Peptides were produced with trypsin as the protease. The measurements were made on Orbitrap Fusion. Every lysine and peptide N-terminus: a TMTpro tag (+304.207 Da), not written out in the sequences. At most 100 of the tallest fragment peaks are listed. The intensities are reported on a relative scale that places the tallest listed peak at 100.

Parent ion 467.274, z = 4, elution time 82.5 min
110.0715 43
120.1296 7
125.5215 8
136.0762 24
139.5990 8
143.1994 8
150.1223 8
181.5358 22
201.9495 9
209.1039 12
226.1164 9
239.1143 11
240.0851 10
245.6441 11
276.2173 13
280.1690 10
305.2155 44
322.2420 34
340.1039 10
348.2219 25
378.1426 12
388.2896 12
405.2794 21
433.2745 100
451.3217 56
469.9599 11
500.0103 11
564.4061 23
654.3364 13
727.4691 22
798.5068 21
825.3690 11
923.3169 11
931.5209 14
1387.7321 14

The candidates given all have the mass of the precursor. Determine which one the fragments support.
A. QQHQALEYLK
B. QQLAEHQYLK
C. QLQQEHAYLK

C
b and y ions with a match: 4 for A, 4 for B and 6 for C.

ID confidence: confident, 99%
Fragment assignments: 433.27 [b1] | 451.32 [y1] | 305.22 [cleaved tag] | 110.07 [imm(H)] | 136.08 [imm(Y)] | 564.41 [y2] | 727.47 [y3] | 405.28 [a1] | 798.51 [y4] | 931.52 [b5] | 209.10 [int. HA]